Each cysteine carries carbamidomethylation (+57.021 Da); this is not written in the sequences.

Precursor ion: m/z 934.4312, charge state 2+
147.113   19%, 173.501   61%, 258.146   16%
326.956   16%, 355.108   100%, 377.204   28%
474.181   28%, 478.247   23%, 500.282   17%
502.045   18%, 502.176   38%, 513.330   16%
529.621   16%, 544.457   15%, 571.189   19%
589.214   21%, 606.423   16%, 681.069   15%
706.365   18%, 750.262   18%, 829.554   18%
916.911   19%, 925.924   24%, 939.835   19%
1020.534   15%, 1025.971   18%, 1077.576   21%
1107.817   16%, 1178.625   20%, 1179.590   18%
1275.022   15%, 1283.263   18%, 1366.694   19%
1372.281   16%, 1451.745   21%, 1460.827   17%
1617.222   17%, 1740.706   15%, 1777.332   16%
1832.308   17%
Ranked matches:
1. CPN[-17.0265]FSTTGKWEVTTEK | moderate, 75%
2. something unlisted | very low, 25%
Observed mass: 1866.848 Da
Marked peaks: 147.113 [y1]; 258.146 [y2-H2O]; 355.108 [b3]; 377.204 [y3]; 474.181 [a4]; 478.247 [y4]; 502.176 [b4]; 571.189 [b5-H2O]; 589.214 [b5]; 706.365 [y6]; 925.924 [precursor-NH3^2]; 1020.534 [y8]; 1077.576 [y9]; 1178.625 [y10]; 1366.694 [y12]

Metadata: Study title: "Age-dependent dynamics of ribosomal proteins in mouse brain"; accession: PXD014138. Derived from Mus musculus. Conditions of this sample: strain: CD-1 IGS. Proteolytic enzyme: trypsin. What were the spectra measured on? Orbitrap Fusion.